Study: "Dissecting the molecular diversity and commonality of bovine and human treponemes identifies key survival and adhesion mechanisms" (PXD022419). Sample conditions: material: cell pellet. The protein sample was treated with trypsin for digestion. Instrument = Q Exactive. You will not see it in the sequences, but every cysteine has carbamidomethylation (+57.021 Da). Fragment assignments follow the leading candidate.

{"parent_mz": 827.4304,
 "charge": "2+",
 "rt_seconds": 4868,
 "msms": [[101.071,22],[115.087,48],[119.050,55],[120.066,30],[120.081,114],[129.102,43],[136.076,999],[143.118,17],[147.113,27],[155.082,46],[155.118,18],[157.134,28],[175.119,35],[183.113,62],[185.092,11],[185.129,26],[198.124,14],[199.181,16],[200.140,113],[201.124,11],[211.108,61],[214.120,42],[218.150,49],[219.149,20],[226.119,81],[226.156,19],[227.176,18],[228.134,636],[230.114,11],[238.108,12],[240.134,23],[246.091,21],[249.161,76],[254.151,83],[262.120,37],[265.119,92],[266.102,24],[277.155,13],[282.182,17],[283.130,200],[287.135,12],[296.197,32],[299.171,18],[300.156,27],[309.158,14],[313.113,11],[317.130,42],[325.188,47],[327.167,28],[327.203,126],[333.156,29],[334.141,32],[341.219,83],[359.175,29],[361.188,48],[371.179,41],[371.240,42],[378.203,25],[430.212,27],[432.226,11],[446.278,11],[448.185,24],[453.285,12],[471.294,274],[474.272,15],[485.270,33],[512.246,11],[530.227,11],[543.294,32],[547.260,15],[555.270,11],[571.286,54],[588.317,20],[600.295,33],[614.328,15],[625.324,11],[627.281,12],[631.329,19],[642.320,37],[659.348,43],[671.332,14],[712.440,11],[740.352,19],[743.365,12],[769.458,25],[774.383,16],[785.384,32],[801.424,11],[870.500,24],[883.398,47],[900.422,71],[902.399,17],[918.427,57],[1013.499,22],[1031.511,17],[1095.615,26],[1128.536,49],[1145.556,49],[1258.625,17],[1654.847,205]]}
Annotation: Y immonium (136.076), b2 (228.134), y2 (283.130), b3 (327.203), F immonium (120.081), a2 (200.140), y2-H2O (265.119), internal INL (341.219), internal LY-CO (249.161), b9-H2O (900.422), internal SI-H2O (183.113), b2-NH3 (211.108), b9 (918.427), b5-NH3 (571.286), b11 (1145.556), b11-NH3 (1128.536), internal NVF (361.188), b6 (659.348), internal NV (214.120), internal FN (262.120), b6-NH3 (642.320), y1 (120.066), internal FNA (333.156), y3-H2O (378.203), internal FNAD (448.185), b10-H2O (1013.499), b5 (588.317), internal LL (227.176), b10 (1031.511), b12 (1258.625), b7 (774.383), internal LL-CO (199.181), b4 (474.272), internal LY (277.155), a4 (446.278), internal SI (201.124), internal VFNA (432.226)
What it could be:
  INVFNADGSINLLYT: 99%
Modified residues: none; Monoisotopic mass: 1652.8410 Da; Cleavages seen: 12 of 14; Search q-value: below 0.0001
Probable co-eluting peptide: INMALFEGLVAIDPQTGGAIPGVAK, 3+, precursor 828.12. Ions: y1 (147.113), y2 (218.150), b3 (359.175), b4 (430.212), y5 (471.294), b5 (543.294), y8 (712.440), y9 (769.458), y10 (870.500), y12 (1095.615)